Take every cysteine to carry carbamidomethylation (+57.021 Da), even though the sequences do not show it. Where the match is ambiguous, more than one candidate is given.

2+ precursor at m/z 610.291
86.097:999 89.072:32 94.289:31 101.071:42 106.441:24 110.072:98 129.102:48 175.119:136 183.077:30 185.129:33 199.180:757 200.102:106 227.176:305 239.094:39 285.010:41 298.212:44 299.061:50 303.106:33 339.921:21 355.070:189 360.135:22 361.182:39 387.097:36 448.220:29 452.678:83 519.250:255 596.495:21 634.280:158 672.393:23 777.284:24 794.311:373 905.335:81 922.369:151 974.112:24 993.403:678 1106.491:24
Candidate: IIAQCDASGER [0.99]
Elemental formula: C48H82N16O19S
Calculated monoisotopic mass: 1218.5663 Da
Matched intensity: 85%
Bond coverage: 9 of 10
Residues the ladder does not order: G9-E10
Peaks accounted for: 86.097: L/I immonium, 199.180: a2, 993.403: y9, 794.311: y7, 227.176: b2, 519.250: y5, 634.280: y6, 922.369: y8, 175.119: y1, 200.102: internal AQ, 452.678: y8-H2O 2+, 905.335: y8-NH3, 298.212: b3, 101.071: Q immonium, 361.182: y3, 185.129: internal IA, 448.220: y4, 1106.491: y10, 777.284: y7-NH3, 360.135: internal AQC

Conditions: Experimental condition: organism: human gut metagenome; material: feces. The enzyme used for digestion was trypsin. Instrument used: Q Exactive HF.